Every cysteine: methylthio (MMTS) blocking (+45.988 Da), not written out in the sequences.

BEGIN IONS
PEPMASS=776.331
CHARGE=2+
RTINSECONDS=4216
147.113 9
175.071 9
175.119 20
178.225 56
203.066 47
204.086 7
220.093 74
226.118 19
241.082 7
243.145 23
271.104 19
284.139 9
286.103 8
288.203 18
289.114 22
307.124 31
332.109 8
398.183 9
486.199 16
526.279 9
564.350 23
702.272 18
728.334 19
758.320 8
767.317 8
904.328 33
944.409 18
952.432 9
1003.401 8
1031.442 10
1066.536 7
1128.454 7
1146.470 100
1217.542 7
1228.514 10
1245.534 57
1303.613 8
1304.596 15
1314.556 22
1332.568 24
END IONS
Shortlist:
1) KNPWSDSESDVSSN	0.99
Intensity explained: 68%; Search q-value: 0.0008; Organism: Mus musculus; Specificity: one end was not made by the enzyme; Order taken from the database: K1-N2, P3-W4, S5-D6, S7-E8, S13-N14
Identified fragments: internal SS = 175.071 | y2-NH3 = 203.066 | y2 = 220.093 | b2-NH3 = 226.118 | b2 = 243.145 | internal PW = 284.139 | y3-H2O = 289.114 | y3 = 307.124 | internal DSE = 332.109 | internal NPW = 398.183 | internal PWSD = 486.199 | b4 = 526.279 | internal PWSDSE = 702.272 | b6 = 728.334 | b8 = 944.409 | b9 = 1031.442 | b10-H2O = 1128.454 | b10 = 1146.470 | a11 = 1217.542 | b11-NH3 = 1228.514 | b11 = 1245.534 | b12-H2O = 1314.556 | b12 = 1332.568

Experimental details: The sample was taken from Mus musculus. Sample conditions: strain: TSGFP trophoblast stem cell line; material: trophoblast stem cells; genotype: Tbl1x-3xFlag overexpression; treatment: PD0325901; dose: 3 µM; extract: anti-FLAG co-immunoprecipitation of nuclear extract, on-bead digest; method: Orbitrap Fusion Lumos. Digestion protease: trypsin. The experiment used HCD for fragmentation.